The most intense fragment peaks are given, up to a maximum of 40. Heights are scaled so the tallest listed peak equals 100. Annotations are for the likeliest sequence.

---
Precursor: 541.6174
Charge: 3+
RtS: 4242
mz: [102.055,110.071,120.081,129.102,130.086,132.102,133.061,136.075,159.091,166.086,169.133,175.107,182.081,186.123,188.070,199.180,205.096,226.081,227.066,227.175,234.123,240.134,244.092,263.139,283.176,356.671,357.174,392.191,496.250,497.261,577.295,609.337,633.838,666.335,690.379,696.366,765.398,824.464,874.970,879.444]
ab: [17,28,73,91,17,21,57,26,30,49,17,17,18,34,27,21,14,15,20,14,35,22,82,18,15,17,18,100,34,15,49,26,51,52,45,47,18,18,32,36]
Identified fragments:
182.08	y1 +Y
496.25	y4 +SAR
609.34	y5 +I
696.37	y6 +S
824.46	y7 +K
577.30	y10++ +AEE
633.84	y11++ +L
690.38	y12++ +L
244.09	b2 +DQ
357.17	b3 +L
392.19	y3-NH3
226.08	b2-H2O
227.07	b2-NH3
199.18	internal LL-CO
227.18	internal LL
102.06	immonium E
136.08	immonium Y
Possible identities:
#1 DQLLAEEKSISARY [99%]
Modifications: none
Monoisotopic mass: 1621.8312 Da
Error: -0.5 ppm
Bond coverage: 8 of 13
Source protein: Myosin-10 (MYH10, P35580)
Protein's organism: Homo sapiens

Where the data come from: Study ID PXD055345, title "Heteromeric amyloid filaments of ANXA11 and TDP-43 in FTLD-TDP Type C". The sample was taken from Homo sapiens. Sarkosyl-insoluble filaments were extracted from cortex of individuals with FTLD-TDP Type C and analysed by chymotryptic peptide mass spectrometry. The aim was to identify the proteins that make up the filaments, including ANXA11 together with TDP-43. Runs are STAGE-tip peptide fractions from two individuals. Recorded for this sample: material: prefrontal cortex, sarkosyl-insoluble filament extract; clinical group: FTLD-TDP type C; extract: sarkosyl-insoluble, chymotrypsin digest; fraction: 2. Proteins were digested with chymotrypsin. Peptides were fragmented with HCD and the spectra were recorded on Q Exactive Plus.